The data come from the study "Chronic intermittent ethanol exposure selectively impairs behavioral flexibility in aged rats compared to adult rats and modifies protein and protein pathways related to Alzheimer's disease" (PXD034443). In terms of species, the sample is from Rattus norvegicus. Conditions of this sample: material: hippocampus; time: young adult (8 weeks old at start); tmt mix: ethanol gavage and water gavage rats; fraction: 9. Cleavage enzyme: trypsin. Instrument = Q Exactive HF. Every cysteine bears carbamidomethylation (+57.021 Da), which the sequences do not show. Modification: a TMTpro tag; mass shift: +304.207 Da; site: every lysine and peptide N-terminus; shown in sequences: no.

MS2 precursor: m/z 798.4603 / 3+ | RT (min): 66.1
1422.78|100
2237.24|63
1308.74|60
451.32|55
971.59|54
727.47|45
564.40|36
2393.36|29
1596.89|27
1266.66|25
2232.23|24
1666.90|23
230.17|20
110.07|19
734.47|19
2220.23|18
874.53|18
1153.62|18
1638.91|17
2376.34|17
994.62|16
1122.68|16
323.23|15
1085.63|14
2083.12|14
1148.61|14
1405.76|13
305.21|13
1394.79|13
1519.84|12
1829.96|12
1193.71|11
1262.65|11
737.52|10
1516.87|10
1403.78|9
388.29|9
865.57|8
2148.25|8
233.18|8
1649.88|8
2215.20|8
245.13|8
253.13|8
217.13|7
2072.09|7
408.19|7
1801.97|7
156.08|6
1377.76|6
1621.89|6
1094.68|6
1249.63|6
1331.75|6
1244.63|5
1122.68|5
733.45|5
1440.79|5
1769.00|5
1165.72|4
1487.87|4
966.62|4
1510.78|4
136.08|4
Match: KQEQAN[Deamidated]NPFYIK (prob. 98%)
Modified residues: deamidation on N6
Molecular formula: C91[13C]21H176N20[15N]6O30
Calculated mass: 2392.3572 Da
Precursor error: +0.8 ppm
Share of listed intensity explained: 60%
Bond coverage: 11 of 11
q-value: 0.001
Order not shown by the fragments: none
Peak annotations:
1422.78|100 "b7+"
2237.24|63 "unknown"
1308.74|60 "b6+"
451.32|55 "y1+"
971.59|54 "y5+"
727.47|45 "y3+"
564.40|36 "y2+"
2393.36|29 "p+"
1596.89|27 "unknown"
1266.66|25 "unknown"
2232.23|24 "unknown"
1666.90|23 "b9+"
230.17|20 "unknown"
110.07|19 "unknown"
734.47|19 "unknown"
2220.23|18 "unknown"
874.53|18 "y4+"
1153.62|18 "unknown"
1638.91|17 "a9+"
2376.34|17 "unknown"
994.62|16 "b3+"
1122.68|16 "b4+"
323.23|15 "unknown"
1085.63|14 "y6+"
2083.12|14 "unknown"
1148.61|14 "unknown"
1405.76|13 "b7-NH3+"
305.21|13 "intact tag"
1394.79|13 "a7+"
1519.84|12 "b8+"
1829.96|12 "b10+"
1193.71|11 "b5+"
1262.65|11 "unknown"
737.52|10 "b1+"
1516.87|10 "unknown"
1403.78|9 "unknown"
388.29|9 "unknown"
865.57|8 "b2+"
2148.25|8 "unknown"
233.18|8 "unknown"
1649.88|8 "b9-NH3+"
2215.20|8 "unknown"
245.13|8 "internal PF"
253.13|8 "unknown"
217.13|7 "internal PF-CO"
2072.09|7 "unknown"
408.19|7 "internal PFY"
1801.97|7 "a10+"
156.08|6 "unknown"
1377.76|6 "unknown"
1621.89|6 "unknown"
1094.68|6 "a4+"
1249.63|6 "unknown"
1331.75|6 "unknown"
1244.63|5 "unknown"
1122.68|5 "unknown"
733.45|5 "unknown"
1440.79|5 "unknown"
1769.00|5 "unknown"
1165.72|4 "a5+"
1487.87|4 "unknown"
966.62|4 "a3+"
1510.78|4 "y10-H2O+"
136.08|4 "imm(Y)"